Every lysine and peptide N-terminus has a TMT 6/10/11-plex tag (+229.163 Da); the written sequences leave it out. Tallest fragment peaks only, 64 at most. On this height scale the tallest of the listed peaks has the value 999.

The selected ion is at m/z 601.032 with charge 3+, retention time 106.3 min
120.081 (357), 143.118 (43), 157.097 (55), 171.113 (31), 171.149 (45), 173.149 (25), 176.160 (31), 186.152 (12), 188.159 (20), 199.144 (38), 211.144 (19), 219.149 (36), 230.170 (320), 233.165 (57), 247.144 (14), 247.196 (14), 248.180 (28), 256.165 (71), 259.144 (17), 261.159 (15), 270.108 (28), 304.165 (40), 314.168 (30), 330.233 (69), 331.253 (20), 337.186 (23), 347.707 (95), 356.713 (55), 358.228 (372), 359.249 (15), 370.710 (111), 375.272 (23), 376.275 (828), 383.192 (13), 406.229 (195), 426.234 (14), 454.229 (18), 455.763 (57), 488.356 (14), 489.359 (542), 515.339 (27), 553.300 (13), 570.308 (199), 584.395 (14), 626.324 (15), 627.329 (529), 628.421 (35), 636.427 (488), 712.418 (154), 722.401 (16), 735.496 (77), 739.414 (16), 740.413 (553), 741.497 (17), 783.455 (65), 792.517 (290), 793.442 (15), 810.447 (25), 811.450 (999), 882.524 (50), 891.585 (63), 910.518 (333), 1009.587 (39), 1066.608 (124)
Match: QPDGIAVVGVFLK (prob. 0.60); QPDGLAVVGVFLK (prob. 0.35)
Peak assignments (first sequence):
* 120.081 = imm(F)
* 143.118 = internal GI-CO
* 157.097 = internal VG
* 171.113 = internal GI
* 171.149 = internal VV-CO
* 199.144 = internal VV
* 219.149 = internal VF-CO
* 230.170 = tag ion
* 233.165 = internal FL-CO
* 247.144 = internal VF
* 256.165 = internal VVG
* 261.159 = internal FL
* 270.108 = internal PDG
* 304.165 = internal GVF
* 330.233 = a1
* 358.228 = b1
* 359.249 = y1-NH3
* 376.275 = y1
* 383.192 = internal PDGI
* 454.229 = internal PDGIA
* 489.359 = y2
* 553.300 = internal PDGIAV
* 570.308 = b3
* 627.329 = b4
* 636.427 = y3
* 712.418 = a5
* 722.401 = b5-H2O
* 735.496 = y4
* 740.413 = b5
* 783.455 = a6
* 792.517 = y5
* 793.442 = b6-H2O
* 811.450 = b6
* 882.524 = a7
* 891.585 = y6
* 910.518 = b7
* 1009.587 = b8
* 1066.608 = b9

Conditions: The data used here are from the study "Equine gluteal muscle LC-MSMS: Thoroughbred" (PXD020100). Derived from Equus caballus. Sample conditions: strain: Thoroughbred; material: gluteus medius muscle; mixed groups: 5 RER-susceptible and 5 control horses in one TMT11 multiplex. The digestion used trypsin. The measurements were made on Q Exactive HF.